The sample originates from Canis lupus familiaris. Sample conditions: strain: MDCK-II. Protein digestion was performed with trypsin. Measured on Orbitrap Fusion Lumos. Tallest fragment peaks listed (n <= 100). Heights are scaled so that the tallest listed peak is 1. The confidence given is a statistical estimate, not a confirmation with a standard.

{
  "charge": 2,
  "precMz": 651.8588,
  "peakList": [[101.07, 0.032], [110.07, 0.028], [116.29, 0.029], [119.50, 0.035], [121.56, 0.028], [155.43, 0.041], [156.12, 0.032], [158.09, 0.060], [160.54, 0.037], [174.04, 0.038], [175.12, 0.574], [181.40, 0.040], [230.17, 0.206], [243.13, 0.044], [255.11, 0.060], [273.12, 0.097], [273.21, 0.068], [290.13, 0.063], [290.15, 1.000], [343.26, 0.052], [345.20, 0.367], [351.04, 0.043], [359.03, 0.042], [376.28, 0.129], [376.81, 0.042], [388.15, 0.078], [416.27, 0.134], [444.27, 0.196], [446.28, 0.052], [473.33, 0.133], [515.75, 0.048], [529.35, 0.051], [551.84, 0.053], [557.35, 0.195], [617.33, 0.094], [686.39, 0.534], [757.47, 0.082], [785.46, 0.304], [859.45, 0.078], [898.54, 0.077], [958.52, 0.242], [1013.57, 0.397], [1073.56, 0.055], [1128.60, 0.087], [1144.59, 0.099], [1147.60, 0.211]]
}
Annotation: y2 at 290.15; y1 at 175.12; b4 at 686.39; b7 at 1013.57; b1 at 345.20; b5 at 785.46; y8 at 958.52; whole tag at 230.17; b2 at 444.27; b3 at 557.35; a2 at 416.27; y2-NH3 at 273.12; y5 at 617.33; b8 at 1128.60; a5 at 757.47; y7 at 859.45; y3-NH3 at 388.15; b6 at 898.54; y1-NH3 at 158.09; a3 at 529.35; internal LE at 243.13
Interpretation: (tmt)-DVLEVLDDR
P(correct): 99%
Mods: a TMT 6/10/11-plex tag on the N-terminus; Molecular formula: C53[13C]4H96N13[15N]O20; Precursor error: +0.0 ppm; Matched intensity: 77%; Backbone bonds with an ion: 8 of 8; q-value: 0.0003